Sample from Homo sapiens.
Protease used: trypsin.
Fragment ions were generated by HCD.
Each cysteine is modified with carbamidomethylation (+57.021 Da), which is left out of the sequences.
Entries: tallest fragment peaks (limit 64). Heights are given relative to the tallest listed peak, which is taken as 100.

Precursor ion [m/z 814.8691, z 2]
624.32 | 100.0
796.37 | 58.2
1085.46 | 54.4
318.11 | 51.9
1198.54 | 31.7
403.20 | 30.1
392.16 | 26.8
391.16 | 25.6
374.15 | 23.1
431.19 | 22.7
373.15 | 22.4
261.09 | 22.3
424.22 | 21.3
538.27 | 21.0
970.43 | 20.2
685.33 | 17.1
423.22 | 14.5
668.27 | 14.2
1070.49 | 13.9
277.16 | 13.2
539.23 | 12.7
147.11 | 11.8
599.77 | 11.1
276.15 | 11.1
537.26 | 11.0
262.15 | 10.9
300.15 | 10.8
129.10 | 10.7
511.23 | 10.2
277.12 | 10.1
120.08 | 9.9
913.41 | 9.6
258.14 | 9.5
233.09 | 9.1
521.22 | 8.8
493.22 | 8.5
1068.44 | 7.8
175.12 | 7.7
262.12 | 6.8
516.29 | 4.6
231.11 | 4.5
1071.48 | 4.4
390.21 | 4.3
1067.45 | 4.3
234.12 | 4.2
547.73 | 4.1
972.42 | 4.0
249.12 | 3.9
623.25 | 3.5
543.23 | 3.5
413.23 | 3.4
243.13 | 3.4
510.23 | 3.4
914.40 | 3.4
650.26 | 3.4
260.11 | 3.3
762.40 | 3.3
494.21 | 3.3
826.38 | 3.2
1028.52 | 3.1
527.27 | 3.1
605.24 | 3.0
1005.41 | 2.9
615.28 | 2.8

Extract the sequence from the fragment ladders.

Precursor at m/z 814.8691 and 2+, hence neutral mass 1627.724 Da.

Stepping through the y ions from the C-terminus, beginning from water plus a proton (19.018):
y1 175.12: +156.10 = R
y2 262.15: +87.03 = S
y3 390.21: +128.06 = Q
y4 527.27: +137.06 = H
y5 624.32: +97.05 = P
y7 826.38: +202.06 = tentatively A + M, or D + S, order unknown
y8 913.41: +87.03 = S
y9 970.43: +57.02 = G
y10 1085.46: +115.03 = perhaps D
y11 1198.54: +113.08 = L/I
Between the last y ion and the whole peptide (MH+): 430.19 = an unresolved gap

b series, read from the N-terminus, beginning at a proton (1.007):
b2 261.09: +260.08 = tentatively E + M, order unknown
b3 318.11: +57.02 = G
b4 431.19: +113.08 = L/I
b? 1005.41: +574.22 = an unresolved gap

Together the steps give {260.08}GLL{115.03}GS{202.06}PHQSR, with each open stretch written as its mass. Any L could be I.

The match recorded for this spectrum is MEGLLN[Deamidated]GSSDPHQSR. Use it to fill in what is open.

ME accounts for the 260.08 gap (calc. 260.083).
N[Deamidated] accounts for the 115.03 gap (calc. 115.027).
SD accounts for the 202.06 gap (calc. 202.059).
Whole peptide: calculated 1627.726 Da, measured 1627.724.

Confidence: 0.99
Annotated peaks: y1 at 175.12 | a2 at 233.09 | b2 at 261.09 | y2 at 262.15 | internal EGL at 300.15 | b3 at 318.11 | y3 at 390.21 | a4 at 403.20 | b4 at 431.19 | y4 at 527.27 | y10^2 at 543.23 | y11^2 at 599.77 | y5 at 624.32 | y7 at 826.38 | y8 at 913.41 | y9 at 970.43 | b10 at 1005.41 | y10-H2O at 1067.45 | y10-NH3 at 1068.44 | y10 at 1085.46 | y11 at 1198.54